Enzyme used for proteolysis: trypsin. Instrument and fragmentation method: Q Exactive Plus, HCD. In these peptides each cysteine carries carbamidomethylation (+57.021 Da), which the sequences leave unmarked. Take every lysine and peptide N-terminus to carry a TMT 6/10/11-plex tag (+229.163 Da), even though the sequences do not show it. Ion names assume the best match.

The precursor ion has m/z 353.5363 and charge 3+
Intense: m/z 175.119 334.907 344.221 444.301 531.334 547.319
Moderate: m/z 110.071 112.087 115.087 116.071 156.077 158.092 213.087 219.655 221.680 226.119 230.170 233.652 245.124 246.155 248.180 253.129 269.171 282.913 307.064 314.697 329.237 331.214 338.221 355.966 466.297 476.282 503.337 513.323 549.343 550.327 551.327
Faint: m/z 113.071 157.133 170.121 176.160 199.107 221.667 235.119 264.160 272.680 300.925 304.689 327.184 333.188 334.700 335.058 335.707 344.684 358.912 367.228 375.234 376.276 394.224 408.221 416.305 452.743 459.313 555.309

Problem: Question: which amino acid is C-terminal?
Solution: The residue is histidine (H).

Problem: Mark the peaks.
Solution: 110.071: imm H, 233.652: b2++, 230.170: intact tag, 253.129: y2, 156.077: y1, 466.297: b2, 329.237: b1, 269.171: b3++, 226.119: y4++, 235.119: y2-H2O, 304.689: b4++

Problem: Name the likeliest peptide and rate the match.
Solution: {"VHAAPTPH": "confident, 98%"}

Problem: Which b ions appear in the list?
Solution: b1, b2, b3 and b4.

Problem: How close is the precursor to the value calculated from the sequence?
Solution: The calculated m/z comes out at 353.5363, for an error of -0.1 ppm.